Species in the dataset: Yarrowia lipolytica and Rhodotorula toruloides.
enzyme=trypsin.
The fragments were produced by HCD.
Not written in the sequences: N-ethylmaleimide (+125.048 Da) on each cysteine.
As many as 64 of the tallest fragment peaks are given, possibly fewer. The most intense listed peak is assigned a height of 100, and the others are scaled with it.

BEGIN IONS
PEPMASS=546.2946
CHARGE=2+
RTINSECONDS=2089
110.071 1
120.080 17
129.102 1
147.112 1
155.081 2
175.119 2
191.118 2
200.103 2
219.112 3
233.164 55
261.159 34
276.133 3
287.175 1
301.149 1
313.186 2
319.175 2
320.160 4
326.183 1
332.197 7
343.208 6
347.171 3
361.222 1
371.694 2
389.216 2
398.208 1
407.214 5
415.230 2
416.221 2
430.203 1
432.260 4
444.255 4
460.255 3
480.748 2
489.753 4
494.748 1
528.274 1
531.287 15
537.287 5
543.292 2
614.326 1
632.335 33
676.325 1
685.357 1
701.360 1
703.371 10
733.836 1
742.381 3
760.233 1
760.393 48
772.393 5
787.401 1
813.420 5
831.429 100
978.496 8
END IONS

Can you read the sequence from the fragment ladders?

For the precursor at m/z 546.2946 in charge state 2+, the neutral mass is 1090.575 Da.

y ions read from the C-terminal end; the starting point is water plus a proton (19.018):
y1 175.119: +156.101 = R
y3 343.208: +168.089 = tentatively A + P, order unknown
y4 444.255: +101.047 = T
y5 531.287: +87.032 = S
y6 632.335: +101.048 = T
y7 703.371: +71.036 = A
y8 760.393: +57.022 = G
y9 831.429: +71.036 = A
y10 978.496: +147.067 = F
Gap between the last y ion and the whole peptide (MH+): 113.09 = L/I

We read the b series from the N-terminus, starting from a proton (1.007):
b2 261.159: +260.152 = tentatively F + L/I, order unknown
b3 332.197: +71.038 = A
b4 389.216: +57.019 = G
b5 460.255: +71.039 = A

Sequence with mass gaps: LFAGATST<168.089>R. Read L as L or I.

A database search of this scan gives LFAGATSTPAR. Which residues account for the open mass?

The gap of 168.089 is PA, calculated 168.090.
The whole peptide comes to 1090.577 Da, against 1090.575 measured.

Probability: 99%
Marked peaks: 831.429 is y9, 233.164 is a2, 760.393 is y8, 261.159 is b2, 632.335 is y6, 120.080 is Imm-F, 531.287 is y5, 703.371 is y7, 978.496 is y10, 332.197 is b3, 343.208 is y3, 537.287 is precursor-H2O^2, 813.420 is y9-H2O, 407.214 is y9-H2O^2, 432.260 is a5, 444.255 is y4, 489.753 is y10^2, 219.112 is int. FA, 347.171 is int. FAGA, 460.255 is b5, 276.133 is int. FAG, 742.381 is y8-H2O, 175.119 is y1, 191.118 is int. FA-CO, 480.748 is y10-H2O^2, 543.292 is b6-H2O, 389.216 is b4, 371.694 is y8-H2O^2, 200.103 is int. AGA, 416.221 is y9^2, 326.183 is y3-NH3, 301.149 is int. AGAT, 685.357 is y7-H2O, 361.222 is a4, 614.326 is y6-H2O